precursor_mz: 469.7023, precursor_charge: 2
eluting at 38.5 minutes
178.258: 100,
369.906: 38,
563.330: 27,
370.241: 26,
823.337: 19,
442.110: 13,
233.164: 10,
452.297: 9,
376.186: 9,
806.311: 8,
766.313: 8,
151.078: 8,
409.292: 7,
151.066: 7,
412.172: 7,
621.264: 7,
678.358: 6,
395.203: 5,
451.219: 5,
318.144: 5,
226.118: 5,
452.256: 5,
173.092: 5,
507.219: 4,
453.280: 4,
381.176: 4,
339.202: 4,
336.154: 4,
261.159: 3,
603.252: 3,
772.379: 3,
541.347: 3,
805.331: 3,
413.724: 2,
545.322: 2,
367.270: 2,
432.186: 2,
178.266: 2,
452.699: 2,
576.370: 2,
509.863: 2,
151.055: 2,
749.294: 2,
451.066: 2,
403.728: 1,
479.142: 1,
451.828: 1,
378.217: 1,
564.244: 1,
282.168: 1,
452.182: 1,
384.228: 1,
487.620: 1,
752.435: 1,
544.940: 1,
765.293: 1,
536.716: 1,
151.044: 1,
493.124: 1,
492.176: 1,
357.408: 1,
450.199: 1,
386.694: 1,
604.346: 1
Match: GPYGGGNYGP (confidence 0.99)
Chemical formula: C42H55N11O14 | Share of listed intensity explained: 17% | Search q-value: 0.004 | Organism: Homo sapiens | Precursor neutral mass: 937.390 Da | Order taken from the database: G1-Y3
Fragment assignments:
b9	823.337
b9-NH3	806.311
b8	766.313
y7	621.264
b3	318.144
y2	173.092
y5	507.219
y3	336.154
b7	603.252
b9-H2O	805.331
b5	432.186
b8-NH3	749.294
y6	564.244
y4	450.199

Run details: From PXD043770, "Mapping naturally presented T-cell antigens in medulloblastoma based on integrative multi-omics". The sample comes from Homo sapiens. Experimental condition: material: brain tumor tissue; clinical group: medulloblastoma; extract: HLA class I immunoprecipitation (W6/32). The peptides were not produced by a protease digestion step. MS instrument: Orbitrap Fusion Lumos | fragmentation: CID.